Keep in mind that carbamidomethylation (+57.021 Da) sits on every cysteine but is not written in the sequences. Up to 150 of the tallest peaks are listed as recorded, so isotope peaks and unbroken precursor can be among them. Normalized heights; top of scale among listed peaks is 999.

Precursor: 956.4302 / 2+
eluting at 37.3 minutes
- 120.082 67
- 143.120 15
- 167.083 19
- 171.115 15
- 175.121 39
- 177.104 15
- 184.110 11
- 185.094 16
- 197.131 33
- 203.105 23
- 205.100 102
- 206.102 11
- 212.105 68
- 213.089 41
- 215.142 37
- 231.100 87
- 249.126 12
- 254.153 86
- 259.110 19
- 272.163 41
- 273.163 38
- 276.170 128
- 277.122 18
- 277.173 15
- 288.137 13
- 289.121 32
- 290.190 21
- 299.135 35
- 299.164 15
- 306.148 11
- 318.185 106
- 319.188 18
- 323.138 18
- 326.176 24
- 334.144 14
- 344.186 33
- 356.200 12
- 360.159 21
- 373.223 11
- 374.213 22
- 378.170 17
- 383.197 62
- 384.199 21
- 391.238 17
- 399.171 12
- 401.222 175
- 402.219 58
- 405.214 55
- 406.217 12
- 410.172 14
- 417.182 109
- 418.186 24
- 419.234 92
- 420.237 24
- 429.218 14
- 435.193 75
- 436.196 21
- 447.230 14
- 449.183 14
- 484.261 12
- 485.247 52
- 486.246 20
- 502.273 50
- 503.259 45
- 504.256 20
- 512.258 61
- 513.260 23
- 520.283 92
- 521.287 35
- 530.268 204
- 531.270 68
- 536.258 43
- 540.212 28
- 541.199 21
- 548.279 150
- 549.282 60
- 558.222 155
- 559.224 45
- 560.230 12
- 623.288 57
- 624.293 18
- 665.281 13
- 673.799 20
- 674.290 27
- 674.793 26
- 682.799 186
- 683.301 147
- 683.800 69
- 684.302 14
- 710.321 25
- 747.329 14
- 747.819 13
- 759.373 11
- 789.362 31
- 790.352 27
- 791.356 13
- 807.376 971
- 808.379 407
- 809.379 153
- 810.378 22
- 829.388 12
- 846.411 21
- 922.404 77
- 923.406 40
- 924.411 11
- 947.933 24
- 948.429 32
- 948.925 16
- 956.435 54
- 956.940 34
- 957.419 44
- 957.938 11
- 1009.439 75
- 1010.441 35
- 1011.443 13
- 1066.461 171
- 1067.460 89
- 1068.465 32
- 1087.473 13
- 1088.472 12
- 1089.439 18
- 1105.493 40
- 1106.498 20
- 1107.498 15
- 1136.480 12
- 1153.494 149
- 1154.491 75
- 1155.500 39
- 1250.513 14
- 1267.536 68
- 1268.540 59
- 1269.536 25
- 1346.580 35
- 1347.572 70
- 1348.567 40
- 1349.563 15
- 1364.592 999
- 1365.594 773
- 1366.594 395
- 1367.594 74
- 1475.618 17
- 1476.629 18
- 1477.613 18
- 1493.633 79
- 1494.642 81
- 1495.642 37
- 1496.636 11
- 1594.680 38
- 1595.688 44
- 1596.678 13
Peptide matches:
#1 FGLTEPNSGSDPSSMETR | 99%
Mods: none
Precursor error: +7.4 ppm
Measured neutral mass: 1910.846 Da
Stretches of unproven order: F1-G2
Peak annotations: 120.082 imm F, 143.120 internal GL-CO, 167.083 internal PS-H2O, 171.115 internal GL, 175.121 y_1, 177.104 a_2, 184.110 internal PN-CO, 185.094 internal PS, 197.131 internal LT-H2O, 203.105 internal TE-CO, 205.100 b_2, 206.102 b_2 13C, 212.105 internal PN, 213.089 internal DP, 215.142 internal LT, 231.100 internal TE, 254.153 internal GLT-H2O, 272.163 internal GLT, 276.170 y_2, 277.173 y_2 13C, 290.190 a_3, 318.185 b_3, 319.188 b_3 13C, 326.176 internal LTE-H2O, 344.186 internal LTE, 391.238 a_4, 401.222 b_4-H2O, 405.214 y_3, 406.217 y_3 13C, 419.234 b_4, 420.237 b_4 13C, 520.283 a_5, 521.287 a_5 13C, 530.268 b_5-H2O, 531.270 b_5-H2O 13C, 536.258 y_4, 548.279 b_5, 549.282 b_5 13C, 558.222 internal PNSGSD, 559.224 internal PNSGSD 13C, 560.230 internal PNSGSD 13C2, 623.288 y_5, 624.293 y_5 13C, 673.799 y_13-H2O++, 674.290 y_13-NH3++, 674.793 y_13-NH3++ 13C, 682.799 y_13++, 683.301 y_13++ 13C, 683.800 y_13++ 13C2, 684.302 y_13++ 13C3, 710.321 y_6, 759.373 b_7, 789.362 y_7-H2O, 790.352 y_7-NH3, 791.356 y_7-NH3 13C, 807.376 y_7, 808.379 y_7 13C, 809.379 y_7 13C2, 810.378 y_7 13C3, 829.388 b_8-NH3, 846.411 b_8, 922.404 y_8, 923.406 y_8 13C, 924.411 y_8 13C2, 956.435 p++, 956.940 p++ 13C, 1009.439 y_9, 1010.441 y_9 13C, 1011.443 y_9 13C2, 1066.461 y_10, 1067.460 y_10 13C, 1068.465 y_10 13C2, 1087.473 b_11-H2O, 1088.472 b_11-H2O 13C, 1105.493 b_11, 1106.498 b_11 13C, 1107.498 b_11 13C2, 1153.494 y_11, 1154.491 y_11 13C, 1155.500 y_11 13C2, 1250.513 y_12-NH3, 1267.536 y_12, 1268.540 y_12 13C, 1269.536 y_12 13C2, 1346.580 y_13-H2O, 1347.572 y_13-NH3, 1348.567 y_13-NH3 13C, 1349.563 y_13-NH3 13C2, 1364.592 y_13, 1365.594 y_13 13C, 1366.594 y_13 13C2, 1367.594 y_13 13C3, 1475.618 y_14-H2O, 1476.629 y_14-H2O 13C, 1493.633 y_14, 1494.642 y_14 13C, 1495.642 y_14 13C2, 1496.636 y_14 13C3, 1594.680 y_15, 1595.688 y_15 13C

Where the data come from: The sample comes from Homo sapiens. Fragmentation was done with HCD.